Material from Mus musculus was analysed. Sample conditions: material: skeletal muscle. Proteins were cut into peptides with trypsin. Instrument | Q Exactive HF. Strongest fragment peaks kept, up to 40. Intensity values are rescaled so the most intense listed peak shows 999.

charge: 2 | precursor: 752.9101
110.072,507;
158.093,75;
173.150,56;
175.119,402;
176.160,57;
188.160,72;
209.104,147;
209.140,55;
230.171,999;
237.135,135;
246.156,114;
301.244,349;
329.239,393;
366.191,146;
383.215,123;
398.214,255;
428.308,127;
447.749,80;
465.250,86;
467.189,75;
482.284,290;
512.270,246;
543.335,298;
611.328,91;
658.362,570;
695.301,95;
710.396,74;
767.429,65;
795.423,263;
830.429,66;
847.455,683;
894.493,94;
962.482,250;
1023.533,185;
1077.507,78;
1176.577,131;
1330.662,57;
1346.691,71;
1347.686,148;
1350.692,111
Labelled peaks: 175.119: y1 +R; 246.156: y2 +A; 383.215: y3 +H; 482.284: y4 +V; 611.328: y5 +E; 710.396: y6 +V; 847.455: y7 +H; 962.482: y8 +D; 1077.507: y9 +D; 1176.577: y10 +V; 329.239: b1 +[TMT6plex]-V; 428.308: b2 +V; 543.335: b3 +D; 658.362: b4 +D; 795.423: b5 +H; 398.214: b5++; 894.493: b6 +V; 447.749: b6++; 1023.533: b7 +E; 512.270: b7++; 158.093: y1-NH3; 366.191: y3-NH3; 830.429: y7-NH3; 301.244: a1; 767.429: a5; 209.104: int(HA); 209.140: int(HV-CO); 237.135: int(HV); 465.250: int(HVEV); 467.189: int(VDDH); 110.072: imm H; 230.171: whole tag
Interpretation: [TMT6plex]-VVDDHVEVHAR 99%
Modifications: a TMT 6/10/11-plex tag on the N-terminus
Formula: C62[13C]4H106N19[15N]O20
Monoisotopic mass: 1503.7997 Da
Precursor error: +4.0 ppm
Intensity explained: 92%
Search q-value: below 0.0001
Source protein: Heat shock protein beta-6 (Hspb6, Q5EBG6)
Residues: 92-102
Species: Mus musculus
Measured neutral mass: 1503.806 Da